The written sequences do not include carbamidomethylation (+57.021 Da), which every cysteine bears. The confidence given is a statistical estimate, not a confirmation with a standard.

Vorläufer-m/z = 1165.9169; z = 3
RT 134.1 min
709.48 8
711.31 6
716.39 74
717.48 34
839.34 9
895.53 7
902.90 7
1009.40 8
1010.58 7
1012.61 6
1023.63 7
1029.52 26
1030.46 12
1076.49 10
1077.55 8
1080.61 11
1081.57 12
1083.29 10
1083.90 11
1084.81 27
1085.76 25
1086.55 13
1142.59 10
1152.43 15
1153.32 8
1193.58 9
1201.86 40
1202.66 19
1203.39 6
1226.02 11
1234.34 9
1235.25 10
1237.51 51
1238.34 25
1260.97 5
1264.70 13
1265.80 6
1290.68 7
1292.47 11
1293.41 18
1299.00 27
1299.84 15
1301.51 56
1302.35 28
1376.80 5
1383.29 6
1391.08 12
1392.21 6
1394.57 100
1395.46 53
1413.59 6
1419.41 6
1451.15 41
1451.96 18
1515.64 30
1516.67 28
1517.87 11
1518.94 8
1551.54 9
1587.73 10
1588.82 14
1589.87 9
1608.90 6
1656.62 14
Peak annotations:
  716.39 y_6
  1029.52 y_9
  1142.59 y_10
  902.90 y_15^2+
  1152.43 y_20^2+
  1201.86 y_21^2+
  1237.51 y_22^2+
  1301.51 y_23^2+
  1394.57 y_24^2+
  1451.15 y_25^2+
  1515.64 y_26^2+
  1656.62 y_29^2+
  709.48 b_7
  895.53 b_8
  1023.63 b_9
  1193.58 b_11
  1264.70 b_12
  1234.34 b_22^2+
  1391.08 b_25^2+
  1012.61 y_9-17
  1076.49 b_10-18
  717.48 y_6 isotope
  1030.46 y_9 isotope
  1265.80 b_12 isotope
Matches:
* ALPNAELWQAVAPFLARENM[Oxidation]DLPTDPAWQSK, probable
Molecular formula: C158H239N41O47S
Explained intensity: 53%
Cleavages seen: 13 of 30
Taxon: Bdellovibrio bacteriovorus

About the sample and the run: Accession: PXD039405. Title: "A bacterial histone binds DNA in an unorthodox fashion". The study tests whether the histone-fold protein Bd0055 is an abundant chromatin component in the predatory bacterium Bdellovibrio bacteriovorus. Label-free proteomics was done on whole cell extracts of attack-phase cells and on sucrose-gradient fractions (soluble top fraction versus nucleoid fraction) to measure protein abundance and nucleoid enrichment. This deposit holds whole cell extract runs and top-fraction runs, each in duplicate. Digestion enzyme: trypsin. The fragmentation method was CID. MS2 resolution: low (0.5 m/z tolerance).